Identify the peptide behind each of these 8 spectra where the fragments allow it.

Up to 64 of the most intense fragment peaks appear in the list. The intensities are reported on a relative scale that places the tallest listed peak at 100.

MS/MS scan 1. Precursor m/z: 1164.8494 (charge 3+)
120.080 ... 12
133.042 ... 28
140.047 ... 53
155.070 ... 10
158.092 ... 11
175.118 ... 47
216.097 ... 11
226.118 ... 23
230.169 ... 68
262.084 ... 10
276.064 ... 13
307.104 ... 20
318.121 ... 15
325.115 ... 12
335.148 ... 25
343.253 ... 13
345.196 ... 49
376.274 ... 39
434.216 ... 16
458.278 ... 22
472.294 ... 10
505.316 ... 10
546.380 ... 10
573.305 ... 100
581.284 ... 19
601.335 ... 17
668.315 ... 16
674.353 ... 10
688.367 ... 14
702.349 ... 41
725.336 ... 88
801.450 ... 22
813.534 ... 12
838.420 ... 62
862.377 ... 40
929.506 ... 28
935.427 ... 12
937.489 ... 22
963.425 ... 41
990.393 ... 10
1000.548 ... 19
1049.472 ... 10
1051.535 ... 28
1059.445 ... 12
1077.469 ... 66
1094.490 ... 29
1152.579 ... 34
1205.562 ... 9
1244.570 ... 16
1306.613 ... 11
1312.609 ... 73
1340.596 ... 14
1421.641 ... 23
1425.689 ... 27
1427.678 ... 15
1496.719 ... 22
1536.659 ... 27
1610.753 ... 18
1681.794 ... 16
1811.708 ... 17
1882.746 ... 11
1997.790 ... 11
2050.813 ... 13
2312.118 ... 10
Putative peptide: DIDEC[+57.0215]TNK[+229.1629]TDDC[+57.0215]DANALC[+57.0215]TNVLGSFVC[+57.0215]R
Estimated probability: 99%
Molecular formula: C137[13C]4H227N40[15N]O54S4
Fragment assignments: imm. F 120.080, imm. C(cam) 133.042, y1-NH3 158.092, y1 175.118, int(TN) 216.097, whole tag 230.169, int(C[+57.0215]T) 262.084, int(DC[+57.0215]) 276.064, y2-NH3 318.121, y2 335.148, y3 434.216, y4 581.284, y5 668.315, y6 725.336, y7 838.420, y8 937.489, b15-NH3++ 990.393, y9 1051.535, y10 1152.579, b8 1205.562, b9 1306.613, y11 1312.609, b10 1421.641, y12 1425.689, y13 1496.719, b11 1536.659, y15 1681.794, b13 1811.708, b14 1882.746, b16-NH3 2050.813

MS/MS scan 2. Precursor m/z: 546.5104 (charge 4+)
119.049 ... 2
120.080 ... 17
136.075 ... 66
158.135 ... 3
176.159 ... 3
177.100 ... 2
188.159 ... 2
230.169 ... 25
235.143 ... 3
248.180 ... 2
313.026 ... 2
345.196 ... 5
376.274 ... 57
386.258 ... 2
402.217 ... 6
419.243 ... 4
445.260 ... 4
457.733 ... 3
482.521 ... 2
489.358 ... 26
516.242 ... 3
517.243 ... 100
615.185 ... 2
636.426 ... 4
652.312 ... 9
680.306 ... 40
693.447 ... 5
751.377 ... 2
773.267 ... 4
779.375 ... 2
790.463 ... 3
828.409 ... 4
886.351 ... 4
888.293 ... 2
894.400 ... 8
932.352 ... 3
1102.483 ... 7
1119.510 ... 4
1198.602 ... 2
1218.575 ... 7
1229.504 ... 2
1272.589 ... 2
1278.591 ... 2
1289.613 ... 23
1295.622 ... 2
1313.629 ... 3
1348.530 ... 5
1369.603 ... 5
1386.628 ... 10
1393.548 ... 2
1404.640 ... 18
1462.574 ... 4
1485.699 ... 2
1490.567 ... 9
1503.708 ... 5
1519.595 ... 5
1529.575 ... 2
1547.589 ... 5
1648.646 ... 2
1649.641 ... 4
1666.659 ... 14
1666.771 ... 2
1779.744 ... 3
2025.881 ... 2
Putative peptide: no confident match

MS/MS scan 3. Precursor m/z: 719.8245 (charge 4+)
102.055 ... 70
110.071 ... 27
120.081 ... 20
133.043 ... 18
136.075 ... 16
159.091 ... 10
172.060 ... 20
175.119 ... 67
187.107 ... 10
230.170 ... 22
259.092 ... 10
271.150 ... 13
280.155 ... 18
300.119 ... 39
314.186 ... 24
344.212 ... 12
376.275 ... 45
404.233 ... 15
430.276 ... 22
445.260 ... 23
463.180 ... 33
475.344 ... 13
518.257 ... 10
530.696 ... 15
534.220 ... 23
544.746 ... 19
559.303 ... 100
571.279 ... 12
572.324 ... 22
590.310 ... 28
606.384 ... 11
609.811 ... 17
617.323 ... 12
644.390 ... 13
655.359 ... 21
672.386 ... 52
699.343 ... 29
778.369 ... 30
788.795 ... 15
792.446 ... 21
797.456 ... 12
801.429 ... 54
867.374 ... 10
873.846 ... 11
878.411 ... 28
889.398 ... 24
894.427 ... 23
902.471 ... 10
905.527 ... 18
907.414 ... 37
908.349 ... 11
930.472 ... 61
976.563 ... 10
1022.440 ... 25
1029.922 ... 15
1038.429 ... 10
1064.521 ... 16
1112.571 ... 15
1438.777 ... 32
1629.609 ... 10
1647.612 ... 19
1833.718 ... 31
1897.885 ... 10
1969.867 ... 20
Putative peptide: [+229.1629]-NTNLEELSVAC[+57.0215]AGIDDEGMC[+57.0215]ALAR, carrying a calcium ion in place of two protons (+37.947 Da) at an undetermined site
Estimated probability: 90%
Fragment assignments: imm. E 102.055, imm. C(cam) 133.043, y1 175.119, int(SV) 187.107, whole tag 230.170, int(EE) 259.092, b1 344.212, y4 430.276, b2 445.260, b3 559.303, y5 590.310, a4 644.390, b4-NH3 655.359, b4 672.386, y7 778.369, y14++ 788.795, b5 801.429, y16++ 873.846, y8-H2O 889.398, a6 902.471, y8 907.414, b6 930.472, y9 1022.440, y19-NH3++ 1029.922, y19++ 1038.429, b8-H2O 1112.571, y15-H2O 1629.609, y15 1647.612, y17 1833.718, b16 1969.867

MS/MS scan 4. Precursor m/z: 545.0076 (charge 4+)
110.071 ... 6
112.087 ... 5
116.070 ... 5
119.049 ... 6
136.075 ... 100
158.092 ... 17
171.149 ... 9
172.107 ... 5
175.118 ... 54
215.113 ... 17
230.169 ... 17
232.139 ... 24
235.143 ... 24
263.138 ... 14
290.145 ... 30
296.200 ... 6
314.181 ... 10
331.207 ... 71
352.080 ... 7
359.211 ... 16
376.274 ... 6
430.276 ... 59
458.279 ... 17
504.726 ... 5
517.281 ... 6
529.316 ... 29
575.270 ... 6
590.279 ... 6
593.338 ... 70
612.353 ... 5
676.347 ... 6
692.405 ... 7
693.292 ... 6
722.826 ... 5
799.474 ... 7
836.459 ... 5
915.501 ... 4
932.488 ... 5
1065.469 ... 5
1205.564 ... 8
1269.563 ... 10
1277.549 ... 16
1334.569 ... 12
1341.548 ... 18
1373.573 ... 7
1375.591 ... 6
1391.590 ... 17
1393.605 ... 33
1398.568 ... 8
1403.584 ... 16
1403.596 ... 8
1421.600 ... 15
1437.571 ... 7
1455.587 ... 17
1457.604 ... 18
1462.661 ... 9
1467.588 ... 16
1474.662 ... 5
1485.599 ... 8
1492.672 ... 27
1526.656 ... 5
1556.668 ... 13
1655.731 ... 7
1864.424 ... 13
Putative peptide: [+229.1629]-EVAM[+15.9949]ASAEGPDGSVYVVGR with a calcium ion in place of two protons (+37.947 Da); the site is not settled
Estimated probability: 85%
Fragment assignments: imm. R-NH3 112.087, imm. Y 136.075, y1-NH3 158.092, y1 175.118, y2-NH3 215.113, whole tag 230.169, y2 232.139, int(VY-CO) 235.143, int(VY) 263.138, y3-NH3 314.181, y3 331.207, b1 359.211, y4 430.276, b2 458.279, b3 529.316, y5 593.338, b4-CH4SO 612.353, b4 676.347, y6 692.405, y8 836.459, b9-CH4SO 1065.469, b11-CH4SO 1277.549, b12-CH4SO 1334.569, b11 1341.548, b12 1398.568, b13-CH4SO 1421.600, a13 1457.604, b13-H2O 1467.588, b13 1485.599, y17-CH4SO 1655.731

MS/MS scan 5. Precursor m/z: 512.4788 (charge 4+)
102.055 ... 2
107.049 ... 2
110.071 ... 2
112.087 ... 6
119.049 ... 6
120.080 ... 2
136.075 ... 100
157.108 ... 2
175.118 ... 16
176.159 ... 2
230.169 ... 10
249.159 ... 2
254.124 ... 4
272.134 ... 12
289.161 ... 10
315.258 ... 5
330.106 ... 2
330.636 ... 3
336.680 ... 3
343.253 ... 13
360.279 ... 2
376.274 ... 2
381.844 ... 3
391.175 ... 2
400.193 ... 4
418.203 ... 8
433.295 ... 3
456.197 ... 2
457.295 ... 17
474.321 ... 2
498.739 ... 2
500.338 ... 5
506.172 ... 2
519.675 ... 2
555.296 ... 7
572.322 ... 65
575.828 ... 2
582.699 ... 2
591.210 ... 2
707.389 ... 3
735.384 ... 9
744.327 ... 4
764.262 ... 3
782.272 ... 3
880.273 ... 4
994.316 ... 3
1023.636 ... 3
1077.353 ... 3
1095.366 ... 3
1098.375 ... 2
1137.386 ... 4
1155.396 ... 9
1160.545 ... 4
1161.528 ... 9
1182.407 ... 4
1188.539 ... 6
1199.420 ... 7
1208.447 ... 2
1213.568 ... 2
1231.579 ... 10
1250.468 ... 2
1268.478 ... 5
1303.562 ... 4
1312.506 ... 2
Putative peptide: [+229.1629]-LNDYITSNDYYENR with a calcium ion in place of two protons (+37.947 Da); the site is not settled
Estimated probability: 90%
Fragment assignments: imm. E 102.055, imm. R-NH3 112.087, imm. Y 136.075, y1-H2O 157.108, y1 175.118, whole tag 230.169, y2-NH3 272.134, y2 289.161, a1 315.258, b1 343.253, y3-H2O 400.193, y3 418.203, b2 457.295, y7++ 506.172, b3-NH3 555.296, b3 572.322, y9-H2O++ 591.210, a4 707.389, b4 735.384, y5 744.327, y6-NH3 880.273, y7-NH3 994.316, y8 1098.375, y9 1199.420, b9 1303.562, y10 1312.506

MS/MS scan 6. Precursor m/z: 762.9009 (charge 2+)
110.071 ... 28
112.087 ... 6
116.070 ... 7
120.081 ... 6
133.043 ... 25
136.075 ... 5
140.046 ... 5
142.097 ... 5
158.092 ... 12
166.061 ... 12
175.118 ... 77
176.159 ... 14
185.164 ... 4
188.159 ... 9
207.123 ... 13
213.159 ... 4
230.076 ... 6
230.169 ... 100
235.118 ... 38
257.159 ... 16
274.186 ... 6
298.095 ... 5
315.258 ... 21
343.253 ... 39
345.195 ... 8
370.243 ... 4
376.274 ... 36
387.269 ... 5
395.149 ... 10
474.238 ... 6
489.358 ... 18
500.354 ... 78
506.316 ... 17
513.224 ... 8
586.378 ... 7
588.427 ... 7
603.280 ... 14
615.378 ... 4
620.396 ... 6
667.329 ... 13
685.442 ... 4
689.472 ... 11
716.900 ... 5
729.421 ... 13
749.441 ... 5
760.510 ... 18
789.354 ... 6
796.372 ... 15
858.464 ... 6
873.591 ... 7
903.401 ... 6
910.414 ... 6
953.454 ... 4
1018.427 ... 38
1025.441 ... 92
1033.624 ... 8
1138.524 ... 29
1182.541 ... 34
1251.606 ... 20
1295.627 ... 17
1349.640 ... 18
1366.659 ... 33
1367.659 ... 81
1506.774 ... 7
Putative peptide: not identified

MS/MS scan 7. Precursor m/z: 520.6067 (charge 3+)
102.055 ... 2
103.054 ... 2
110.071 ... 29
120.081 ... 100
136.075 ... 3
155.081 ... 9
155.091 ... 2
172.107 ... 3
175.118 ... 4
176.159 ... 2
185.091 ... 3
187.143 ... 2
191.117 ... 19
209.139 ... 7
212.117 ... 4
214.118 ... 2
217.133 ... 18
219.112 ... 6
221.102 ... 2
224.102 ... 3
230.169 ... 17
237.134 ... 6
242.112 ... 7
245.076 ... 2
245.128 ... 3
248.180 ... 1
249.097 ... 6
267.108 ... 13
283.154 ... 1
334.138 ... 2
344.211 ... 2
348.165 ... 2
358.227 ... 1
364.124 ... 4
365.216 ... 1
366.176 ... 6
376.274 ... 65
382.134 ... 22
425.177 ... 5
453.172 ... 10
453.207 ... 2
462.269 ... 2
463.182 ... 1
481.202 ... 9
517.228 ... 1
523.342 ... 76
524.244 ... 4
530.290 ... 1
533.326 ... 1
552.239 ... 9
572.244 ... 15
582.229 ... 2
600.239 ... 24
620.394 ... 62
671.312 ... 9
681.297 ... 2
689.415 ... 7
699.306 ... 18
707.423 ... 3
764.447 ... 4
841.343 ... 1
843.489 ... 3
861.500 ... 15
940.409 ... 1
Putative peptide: FADEHVPGSPFK[+229.1629]
Estimated probability: 99%
Molecular formula: C70[13C]4H107N16[15N]O20
Fragment assignments: imm. E 102.055, imm. H 110.071, imm. F 120.081, int(PG) 155.081, int(SP) 185.091, a2 191.117, int(HV-CO) 209.139, int(PF-CO) 217.133, b2 219.112, int(PGS-H2O) 224.102, whole tag 230.169, int(HV) 237.134, int(PGS) 242.112, int(DE) 245.076, int(PF) 245.128, int(EH-H2O) 249.097, int(EH) 267.108, b3 334.138, int(EHV-H2O) 348.165, int(DEH-H2O) 364.124, int(EHV) 366.176, y1 376.274, int(DEH) 382.134, int(ADEH) 453.172, b4 463.182, int(DEHV) 481.202, y2 523.342, a5 572.244, b5-H2O 582.229, b5 600.239, y3 620.394, a6 671.312, b6-H2O 681.297, y4-H2O 689.415, b6 699.306, y4 707.423, y5 764.447, y6-H2O 843.489, y6 861.500, b9 940.409

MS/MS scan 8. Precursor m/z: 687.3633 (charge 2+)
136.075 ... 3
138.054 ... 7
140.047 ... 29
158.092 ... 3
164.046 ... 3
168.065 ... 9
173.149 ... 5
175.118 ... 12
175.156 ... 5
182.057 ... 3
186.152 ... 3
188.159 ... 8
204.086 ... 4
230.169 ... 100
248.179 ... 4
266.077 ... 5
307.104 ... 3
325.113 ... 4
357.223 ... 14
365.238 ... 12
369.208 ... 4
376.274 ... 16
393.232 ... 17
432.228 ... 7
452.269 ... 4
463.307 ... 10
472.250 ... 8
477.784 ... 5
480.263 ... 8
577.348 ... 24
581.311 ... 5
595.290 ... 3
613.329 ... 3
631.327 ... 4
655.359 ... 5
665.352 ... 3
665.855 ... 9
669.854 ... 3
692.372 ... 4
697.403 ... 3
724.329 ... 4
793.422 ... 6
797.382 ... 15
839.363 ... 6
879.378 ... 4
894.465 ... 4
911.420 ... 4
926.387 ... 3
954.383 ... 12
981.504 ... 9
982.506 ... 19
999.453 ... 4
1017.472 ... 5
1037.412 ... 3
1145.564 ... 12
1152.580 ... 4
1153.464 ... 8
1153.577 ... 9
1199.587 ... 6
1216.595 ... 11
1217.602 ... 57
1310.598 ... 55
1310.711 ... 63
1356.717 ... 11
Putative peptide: [+229.1629]-YSTTDNSK[+229.1629]
Estimated probability: 90%
Molecular formula: C53[13C]8H98N12[15N]2O21
Peptide ends: one end was not made by the enzyme
Fragment assignments: imm. Y 136.075, whole tag 230.169, a1 365.238, y1 376.274, b1 393.232, a2 452.269, y2 463.307, b2 480.263, y3 577.348, b3 581.311, y4 692.372, y5 793.422, b5 797.382, y6 894.465, b6 911.420, y7 981.504

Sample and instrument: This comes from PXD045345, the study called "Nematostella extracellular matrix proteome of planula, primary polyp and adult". The sample is from Nematostella vectensis. Enzymatic digestion was performed using trypsin. Spectrometer: Q Exactive.